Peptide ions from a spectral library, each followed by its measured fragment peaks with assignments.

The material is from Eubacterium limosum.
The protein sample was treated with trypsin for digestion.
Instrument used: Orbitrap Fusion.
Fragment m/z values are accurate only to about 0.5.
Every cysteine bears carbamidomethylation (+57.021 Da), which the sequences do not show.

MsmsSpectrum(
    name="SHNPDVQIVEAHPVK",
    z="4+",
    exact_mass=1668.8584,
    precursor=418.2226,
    mass=[260.40, 273.76, 276.17, 298.18, 302.88, 311.73, 317.13, 325.55, 326.33, 334.54, 335.29, 340.82, 344.40, 345.40, 368.07, 371.57, 372.67, 374.10, 380.58, 381.39, 382.38, 383.34, 386.78, 387.75, 388.93, 390.08, 390.78, 391.45, 392.41, 395.64, 396.87, 398.91, 399.99, 401.03, 406.06, 409.03, 409.79, 411.41, 412.01, 412.86, 436.33, 437.41, 446.60, 447.34, 495.19, 496.93, 502.05, 503.03, 504.18, 510.86, 511.87, 514.51, 518.82, 521.21, 522.01, 542.72, 551.17, 552.12, 560.38, 561.25, 650.34, 680.42, 778.34, 779.22],
    I=[3, 3, 16, 15, 5, 11, 30, 14, 5, 8, 5, 30, 4, 4, 3, 4, 11, 19, 27, 26, 11, 54, 4, 6, 6, 95, 21, 26, 4, 9, 4, 4, 5, 9, 5, 30, 10, 4, 12, 5, 7, 17, 100, 34, 4, 5, 33, 15, 5, 65, 8, 3, 6, 6, 3, 5, 15, 6, 9, 4, 10, 4, 5, 4],
    ann=["", "", "b5^2+ or y5^2+", "", "", "", "", "b6^2+", "", "", "", "y6^2+ or y9^3+", "", "", "", "", "", "y10^3+", "", "", "", "", "", "", "", "y7^2+ or b7^2+", "", "", "", "", "", "", "", "", "", "", "", "", "", "", "b4", "", "b8^2+ or y8^2+", "", "", "", "", "", "", "y9^2+", "", "", "", "", "", "", "b5 or y5", "", "b10^2+ or y10^2+", "", "b6", "y6", "b7", ""]
)
Posterior probability: 99%

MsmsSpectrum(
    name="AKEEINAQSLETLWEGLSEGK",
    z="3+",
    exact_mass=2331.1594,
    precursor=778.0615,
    mass=[315.01, 420.24, 571.27, 590.27, 591.28, 607.50, 643.26, 657.89, 684.29, 685.10, 700.89, 705.53, 714.26, 715.09, 718.24, 719.09, 733.27, 734.16, 742.93, 743.67, 747.33, 751.41, 752.27, 752.88, 757.06, 761.37, 766.13, 766.94, 767.91, 769.54, 799.18, 807.14, 807.78, 816.14, 819.47, 842.53, 852.36, 863.75, 871.80, 872.56, 873.71, 893.63, 900.73, 901.48, 905.39, 906.46, 907.42, 939.33, 944.20, 948.22, 948.83, 957.11, 958.06, 991.82, 1000.64, 1001.63, 1056.33, 1057.30, 1064.79, 1065.56, 1076.43, 1077.10, 1084.72, 1093.90],
    I=[11, 36, 11, 50, 15, 15, 13, 27, 11, 12, 25, 25, 41, 17, 100, 73, 11, 15, 37, 18, 12, 13, 13, 21, 26, 15, 33, 11, 13, 14, 13, 17, 25, 17, 34, 12, 17, 14, 35, 59, 19, 13, 24, 14, 80, 24, 15, 11, 12, 11, 16, 33, 17, 26, 34, 23, 13, 14, 34, 31, 25, 26, 16, 22],
    ann=["", "y4", "b5", "y6", "y6 isotope", "b11^2+", "", "b12^2+", "", "", "", "", "b13^2+", "", "", "", "", "", "", "", "", "", "", "", "", "", "", "", "", "", "", "", "", "", "", "", "", "", "b15^2+", "", "", "", "b16^2+", "", "y8", "y8 isotope", "", "", "", "", "", "b17^2+", "", "", "b18^2+", "", "", "", "b19^2+", "", "", "", "b10 or b20-18^2+", ""]
)
Posterior probability: 99%